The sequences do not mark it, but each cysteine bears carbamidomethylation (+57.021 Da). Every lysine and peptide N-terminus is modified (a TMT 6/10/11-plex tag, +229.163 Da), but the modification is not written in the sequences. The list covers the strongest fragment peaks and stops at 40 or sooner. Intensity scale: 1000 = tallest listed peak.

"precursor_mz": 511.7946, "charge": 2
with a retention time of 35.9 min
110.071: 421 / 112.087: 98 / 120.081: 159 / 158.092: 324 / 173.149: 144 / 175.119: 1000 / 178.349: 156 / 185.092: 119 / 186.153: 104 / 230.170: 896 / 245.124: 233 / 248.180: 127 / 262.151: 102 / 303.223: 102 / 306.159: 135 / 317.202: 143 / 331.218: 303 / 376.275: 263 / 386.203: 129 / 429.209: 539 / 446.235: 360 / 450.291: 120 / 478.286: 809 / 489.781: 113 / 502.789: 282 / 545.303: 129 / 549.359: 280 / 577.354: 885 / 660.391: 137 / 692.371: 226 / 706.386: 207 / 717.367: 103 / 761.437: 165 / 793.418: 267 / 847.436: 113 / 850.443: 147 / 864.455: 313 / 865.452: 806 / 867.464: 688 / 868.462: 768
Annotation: 112.087 Imm-R-NH3; 120.081 Imm-F; 158.092 y1-NH3; 175.119 y1; 185.092 PS internal; 230.170 whole tag; 245.124 y2-NH3; 262.151 y2; 303.223 a1; 331.218 b1; 429.209 y4-NH3; 446.235 y4; 450.291 a2; 478.286 b2; 502.789 precursor-H2O 2+; 545.303 y5; 549.359 a3; 577.354 b3; 692.371 y6; 761.437 b5
Best candidate: TFVPSSR
How sure: 0.98
Monoisotopic mass: 1021.5759 Da
Precursor error: -1.3 ppm
Matched intensity: 57%
Order not fixed by the main ion series: P4-S5

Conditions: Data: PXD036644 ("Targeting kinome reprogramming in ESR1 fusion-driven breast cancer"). Organisms in this study: Homo sapiens and Mus musculus. Sample conditions: material: patient-derived xenograft tumor; clinical group: ER-positive breast cancer; fraction: 05. The protein sample was treated with trypsin for digestion. Acquisition details: instrument LTQ Orbitrap, fragmentation HCD.